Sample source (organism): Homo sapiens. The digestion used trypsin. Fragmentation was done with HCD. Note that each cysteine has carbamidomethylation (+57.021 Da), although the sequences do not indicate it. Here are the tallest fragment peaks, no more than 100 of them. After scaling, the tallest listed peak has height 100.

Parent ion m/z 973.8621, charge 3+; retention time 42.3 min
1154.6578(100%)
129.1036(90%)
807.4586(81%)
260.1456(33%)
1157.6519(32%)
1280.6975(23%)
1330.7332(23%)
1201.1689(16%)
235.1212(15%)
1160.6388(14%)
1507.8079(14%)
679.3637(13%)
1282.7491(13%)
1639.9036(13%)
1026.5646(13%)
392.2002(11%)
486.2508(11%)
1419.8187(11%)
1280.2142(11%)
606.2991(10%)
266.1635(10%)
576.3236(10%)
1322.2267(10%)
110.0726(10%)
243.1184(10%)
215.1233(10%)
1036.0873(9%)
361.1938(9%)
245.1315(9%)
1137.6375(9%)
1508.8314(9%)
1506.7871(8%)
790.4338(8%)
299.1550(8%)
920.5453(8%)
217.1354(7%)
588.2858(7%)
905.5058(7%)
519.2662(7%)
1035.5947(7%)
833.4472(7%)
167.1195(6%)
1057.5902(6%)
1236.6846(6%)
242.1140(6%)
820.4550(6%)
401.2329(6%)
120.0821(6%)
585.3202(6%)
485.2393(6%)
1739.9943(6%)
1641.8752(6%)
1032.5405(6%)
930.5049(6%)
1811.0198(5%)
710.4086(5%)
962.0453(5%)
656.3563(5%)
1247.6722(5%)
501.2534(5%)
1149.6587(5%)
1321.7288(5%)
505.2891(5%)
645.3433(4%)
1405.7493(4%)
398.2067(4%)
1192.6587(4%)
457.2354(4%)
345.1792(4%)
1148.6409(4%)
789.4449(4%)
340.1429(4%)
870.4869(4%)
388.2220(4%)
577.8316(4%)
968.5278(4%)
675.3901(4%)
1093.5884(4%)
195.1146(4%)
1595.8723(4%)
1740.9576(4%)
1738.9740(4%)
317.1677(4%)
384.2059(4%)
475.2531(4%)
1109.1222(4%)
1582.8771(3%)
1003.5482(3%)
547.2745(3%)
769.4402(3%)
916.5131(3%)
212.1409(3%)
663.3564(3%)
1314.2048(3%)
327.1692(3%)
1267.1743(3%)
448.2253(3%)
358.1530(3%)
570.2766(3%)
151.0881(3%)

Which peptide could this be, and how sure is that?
{"MKTSASPFFLAVGYHKPHIPFRYPK": "99%"}

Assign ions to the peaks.
1154.6578: y9, 129.1036: y1-H2O, 807.4586: y6, 260.1456: b2, 1157.6519: y19++, 1280.6975: b12, 1330.7332: y23++, 1201.1689: y20++, 235.1212: internal-PH, 1282.7491: y10, 1639.9036: y13, 392.2002: internal-PFF, 486.2508: internal-GYHK, 1419.8187: y11, 1280.2142: y22++, 606.2991: b6, 266.1635: internal-HK, 576.3236: internal-PFFLA, 1322.2267: y23-NH3++, 110.0726: Imm-H, 243.1184: b2-NH3, 1036.0873: y17++ isotope, 361.1938: b3, 245.1315: internal-PF, 1137.6375: y9-NH3, 790.4338: y6-NH3, 920.5453: y7, 217.1354: internal-PF-CO, 588.2858: b6-H2O, 905.5058: y15++, 519.2662: b5, 1035.5947: y17++, 1236.6846: y21++, 820.4550: y13++, 401.2329: internal-PFR, 120.0821: Imm-F, 710.4086: y5, 962.0453: y16++, 501.2534: b5-H2O, 1321.7288: y23-H2O++, 505.2891: internal-PFFL, 1192.6587: y20-NH3++, 388.2220: internal-KTSA, 577.8316: y9++, 675.3901: internal-PFFLAV, 1738.9740: y14, 1109.1222: y18++, 1582.8771: y12, 547.2745: b10-NH3++, 448.2253: b4, 358.1530: internal-GYH

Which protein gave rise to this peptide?
Iduronate 2-sulfatase (IDS, P22304), residues 212 to 236.

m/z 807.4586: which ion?
The peak at m/z 807.4586 belongs to y6, i.e. the last 6 residues (PFRYPK), charge 1+.

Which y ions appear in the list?
y5, y6, y7, y9, y10, y11, y12, y13, y14, y15, y16, y17, y18, y19, y20, y21, y22 and y23.